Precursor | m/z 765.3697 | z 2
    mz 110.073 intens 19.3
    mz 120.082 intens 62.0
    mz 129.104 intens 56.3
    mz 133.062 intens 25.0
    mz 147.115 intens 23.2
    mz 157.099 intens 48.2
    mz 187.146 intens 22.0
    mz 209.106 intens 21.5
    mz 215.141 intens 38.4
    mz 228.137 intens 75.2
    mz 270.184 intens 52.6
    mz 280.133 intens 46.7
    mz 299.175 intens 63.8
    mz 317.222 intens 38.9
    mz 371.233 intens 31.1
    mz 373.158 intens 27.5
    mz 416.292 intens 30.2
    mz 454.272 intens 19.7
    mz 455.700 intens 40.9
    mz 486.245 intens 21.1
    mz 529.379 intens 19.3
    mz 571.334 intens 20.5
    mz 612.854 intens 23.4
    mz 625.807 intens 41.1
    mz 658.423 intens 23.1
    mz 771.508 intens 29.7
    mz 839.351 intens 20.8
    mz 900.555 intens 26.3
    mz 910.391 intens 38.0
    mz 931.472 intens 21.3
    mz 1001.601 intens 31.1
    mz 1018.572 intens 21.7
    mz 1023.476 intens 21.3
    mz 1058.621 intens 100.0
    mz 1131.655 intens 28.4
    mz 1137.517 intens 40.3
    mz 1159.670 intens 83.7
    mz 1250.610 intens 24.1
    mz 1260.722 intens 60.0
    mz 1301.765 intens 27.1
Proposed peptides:
1. HGQSEWNALNLFN - 99%
PTMs: none; Mass error: +12.4 ppm; Backbone bonds with an ion: 6 of 12; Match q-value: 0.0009; Neutral mass: 1528.725 Da
Peak labels:
  133.06 y1
  280.13 y2
  839.35 b7
  910.39 b8
  455.70 b8 2+
  1023.48 b9
  1137.52 b10
  1250.61 b11
  625.81 b11 2+
  299.18 internal-NAL
  110.07 imm(H)
  120.08 imm(F)

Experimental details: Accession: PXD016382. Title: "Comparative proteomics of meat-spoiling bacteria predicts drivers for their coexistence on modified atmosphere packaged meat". Sample conditions: material: bacterial cells; medium: meat simulation medium; time: exponential growth phase. The proteins had been digested by trypsin. The spectra come from Q Exactive HF-X, and fragmentation was by HCD.